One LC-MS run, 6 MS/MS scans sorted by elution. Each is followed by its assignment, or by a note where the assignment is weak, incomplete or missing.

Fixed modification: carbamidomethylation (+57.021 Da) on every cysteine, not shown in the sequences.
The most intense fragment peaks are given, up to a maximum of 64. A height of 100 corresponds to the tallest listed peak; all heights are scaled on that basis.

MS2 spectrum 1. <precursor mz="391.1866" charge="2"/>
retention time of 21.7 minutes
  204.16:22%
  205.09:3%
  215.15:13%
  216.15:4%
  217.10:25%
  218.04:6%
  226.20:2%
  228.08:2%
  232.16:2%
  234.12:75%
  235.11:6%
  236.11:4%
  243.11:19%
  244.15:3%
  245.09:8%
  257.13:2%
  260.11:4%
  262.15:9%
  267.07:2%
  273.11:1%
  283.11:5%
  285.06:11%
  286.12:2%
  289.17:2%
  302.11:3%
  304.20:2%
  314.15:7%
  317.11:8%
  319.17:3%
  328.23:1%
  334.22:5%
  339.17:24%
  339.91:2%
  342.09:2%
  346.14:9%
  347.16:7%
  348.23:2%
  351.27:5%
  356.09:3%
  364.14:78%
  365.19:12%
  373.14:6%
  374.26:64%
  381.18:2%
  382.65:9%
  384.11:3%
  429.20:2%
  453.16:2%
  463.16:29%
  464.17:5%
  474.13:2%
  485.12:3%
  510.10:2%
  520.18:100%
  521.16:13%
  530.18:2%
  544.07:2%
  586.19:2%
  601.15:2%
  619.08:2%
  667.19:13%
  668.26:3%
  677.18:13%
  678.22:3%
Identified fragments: 204.16 = y2 +GK | 364.14 = y3 +C | 463.16 = y4 +V | 520.18 = y5 +G | 667.19 = y6 +F | 262.15 = b2 +NF | 319.17 = b3 +G | 346.14 = y3-H2O | 245.09 = b2-NH3 | 302.11 = b3-NH3 | 234.12 = a2 | 365.19 = y3 M+1 | 464.17 = y4 M+1 | 521.16 = y5 M+1 | 668.26 = y6 M+1
Best candidate: NFGVCGK
Conf.: fairly confident
Modifications: only the fixed ones | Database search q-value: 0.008 | From protein: 3-oxo-glucose-6-phosphate:glutamate aminotransferase (ntdA, O07566) | Observed mass: 780.359 Da

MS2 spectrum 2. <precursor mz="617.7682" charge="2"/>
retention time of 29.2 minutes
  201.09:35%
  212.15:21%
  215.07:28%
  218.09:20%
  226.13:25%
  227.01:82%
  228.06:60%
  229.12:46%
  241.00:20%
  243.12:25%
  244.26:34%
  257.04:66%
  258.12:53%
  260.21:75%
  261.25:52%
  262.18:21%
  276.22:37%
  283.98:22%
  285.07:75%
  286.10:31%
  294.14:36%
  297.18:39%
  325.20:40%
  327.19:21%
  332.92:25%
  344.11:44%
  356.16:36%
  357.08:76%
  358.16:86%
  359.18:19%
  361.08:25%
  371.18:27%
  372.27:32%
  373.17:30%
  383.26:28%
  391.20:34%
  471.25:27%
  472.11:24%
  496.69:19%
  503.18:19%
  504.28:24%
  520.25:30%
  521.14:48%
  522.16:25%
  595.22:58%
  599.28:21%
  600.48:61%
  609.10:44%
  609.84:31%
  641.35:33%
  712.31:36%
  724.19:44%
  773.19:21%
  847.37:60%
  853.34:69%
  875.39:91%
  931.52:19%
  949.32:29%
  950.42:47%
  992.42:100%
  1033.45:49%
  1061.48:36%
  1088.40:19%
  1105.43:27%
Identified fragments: none made
Best candidate: not identified
Observed mass: 1233.522 Da

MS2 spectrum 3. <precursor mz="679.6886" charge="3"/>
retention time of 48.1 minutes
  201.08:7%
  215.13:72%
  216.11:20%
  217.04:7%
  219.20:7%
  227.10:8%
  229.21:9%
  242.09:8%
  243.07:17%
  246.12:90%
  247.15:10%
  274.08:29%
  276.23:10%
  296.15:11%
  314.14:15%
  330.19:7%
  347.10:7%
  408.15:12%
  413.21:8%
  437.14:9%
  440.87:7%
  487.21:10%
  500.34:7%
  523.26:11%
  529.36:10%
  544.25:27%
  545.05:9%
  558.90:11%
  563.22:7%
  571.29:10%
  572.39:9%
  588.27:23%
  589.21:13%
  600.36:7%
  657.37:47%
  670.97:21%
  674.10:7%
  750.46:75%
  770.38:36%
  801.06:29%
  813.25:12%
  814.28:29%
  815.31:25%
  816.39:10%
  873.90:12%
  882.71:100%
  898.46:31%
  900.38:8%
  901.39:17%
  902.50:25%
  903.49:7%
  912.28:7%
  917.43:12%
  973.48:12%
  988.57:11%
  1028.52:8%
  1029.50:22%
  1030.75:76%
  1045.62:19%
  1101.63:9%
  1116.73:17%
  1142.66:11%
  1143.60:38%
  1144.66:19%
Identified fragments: 588.27 = y5 | 544.25 = y10 2+ | 750.46 = y14 2+ | 801.06 = y15 2+ +T | 882.71 = y16 2+ +Y | 274.08 = b2 +CI | 437.14 = b3 +Y | 219.20 = b3 2+ | 314.14 = y2-NH3 | 571.29 = y5-NH3 | 246.12 = a2
Best candidate: CIYTPSLDTGILDGVTRR
Conf.: leaning
Observed mass: 2036.044 Da

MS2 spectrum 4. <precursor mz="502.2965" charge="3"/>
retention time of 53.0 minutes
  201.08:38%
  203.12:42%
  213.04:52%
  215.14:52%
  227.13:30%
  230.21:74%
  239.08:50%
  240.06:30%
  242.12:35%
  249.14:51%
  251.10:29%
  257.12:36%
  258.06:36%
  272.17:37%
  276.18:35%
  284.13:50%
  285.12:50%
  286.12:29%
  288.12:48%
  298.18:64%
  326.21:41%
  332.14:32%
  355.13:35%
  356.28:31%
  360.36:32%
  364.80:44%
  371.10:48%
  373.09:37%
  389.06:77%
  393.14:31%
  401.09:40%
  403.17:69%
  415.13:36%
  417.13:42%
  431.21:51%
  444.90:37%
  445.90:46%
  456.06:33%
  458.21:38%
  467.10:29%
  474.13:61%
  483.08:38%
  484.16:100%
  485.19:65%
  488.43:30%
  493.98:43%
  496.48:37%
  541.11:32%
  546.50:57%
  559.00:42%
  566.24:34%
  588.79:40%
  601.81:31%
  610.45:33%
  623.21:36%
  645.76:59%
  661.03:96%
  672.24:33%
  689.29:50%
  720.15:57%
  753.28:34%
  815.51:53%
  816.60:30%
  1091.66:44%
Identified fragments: 403.17 = y3 +QKK | 373.09 = y6 2+ +DLL | 815.51 = y7 +A | 1091.66 = y9 +YI | 546.50 = y9 2+ | 610.45 = y10 2+ +Q | 661.03 = y11 2+ +T | 496.48 = precursor-H2O 3+ | 816.60 = y7 M+1
Best candidate: ALTQYIADLLQKK
Conf.: tentative
Observed mass: 1503.868 Da

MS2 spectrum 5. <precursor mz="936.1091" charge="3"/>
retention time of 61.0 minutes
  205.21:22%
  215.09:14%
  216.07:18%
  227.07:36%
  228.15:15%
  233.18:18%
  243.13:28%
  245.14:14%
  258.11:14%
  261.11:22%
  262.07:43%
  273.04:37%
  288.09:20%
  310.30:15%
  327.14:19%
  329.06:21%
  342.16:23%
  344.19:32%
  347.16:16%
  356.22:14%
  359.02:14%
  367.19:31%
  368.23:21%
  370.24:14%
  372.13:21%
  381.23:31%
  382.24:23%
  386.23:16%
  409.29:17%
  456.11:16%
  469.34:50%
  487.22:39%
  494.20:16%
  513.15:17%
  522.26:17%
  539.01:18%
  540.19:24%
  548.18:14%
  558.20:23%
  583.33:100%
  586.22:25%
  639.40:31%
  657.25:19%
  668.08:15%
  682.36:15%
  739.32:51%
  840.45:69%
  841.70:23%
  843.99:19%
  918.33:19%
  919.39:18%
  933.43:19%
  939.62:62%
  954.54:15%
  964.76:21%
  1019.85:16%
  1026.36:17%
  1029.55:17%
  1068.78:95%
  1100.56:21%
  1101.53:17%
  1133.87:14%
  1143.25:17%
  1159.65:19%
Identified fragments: none made
Best candidate: no reliable match
Observed mass: 2805.305 Da

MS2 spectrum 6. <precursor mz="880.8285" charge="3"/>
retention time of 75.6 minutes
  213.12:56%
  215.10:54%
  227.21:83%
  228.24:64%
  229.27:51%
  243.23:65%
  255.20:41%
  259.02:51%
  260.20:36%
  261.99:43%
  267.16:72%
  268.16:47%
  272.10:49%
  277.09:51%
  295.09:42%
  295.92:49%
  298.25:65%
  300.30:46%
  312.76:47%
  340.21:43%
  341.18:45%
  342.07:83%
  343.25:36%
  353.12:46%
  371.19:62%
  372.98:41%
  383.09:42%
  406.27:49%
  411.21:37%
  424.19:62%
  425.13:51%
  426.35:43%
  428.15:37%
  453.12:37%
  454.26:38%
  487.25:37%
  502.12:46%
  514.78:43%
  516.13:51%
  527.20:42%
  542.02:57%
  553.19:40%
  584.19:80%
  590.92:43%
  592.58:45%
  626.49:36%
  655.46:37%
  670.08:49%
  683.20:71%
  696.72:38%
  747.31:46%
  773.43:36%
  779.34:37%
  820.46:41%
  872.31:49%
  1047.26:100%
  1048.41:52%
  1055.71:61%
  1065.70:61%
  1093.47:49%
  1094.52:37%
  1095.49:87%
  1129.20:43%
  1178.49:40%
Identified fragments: none made
Best candidate: no confident match
Observed mass: 2639.464 Da

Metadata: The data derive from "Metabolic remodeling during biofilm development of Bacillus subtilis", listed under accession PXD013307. The sample was sourced from Bacillus subtilis subsp. subtilis NCIB 3610 = ATCC 6051 = DSM 10. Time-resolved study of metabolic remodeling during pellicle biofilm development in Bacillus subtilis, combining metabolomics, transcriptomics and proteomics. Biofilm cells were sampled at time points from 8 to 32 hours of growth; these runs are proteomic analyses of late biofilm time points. Experimental condition: strain: NCIB 3610; material: pellicle biofilm cells; time: 28 h. enzyme=trypsin. Spectra were acquired by HCD fragmentation. MS2 resolution: low (0.5 m/z tolerance).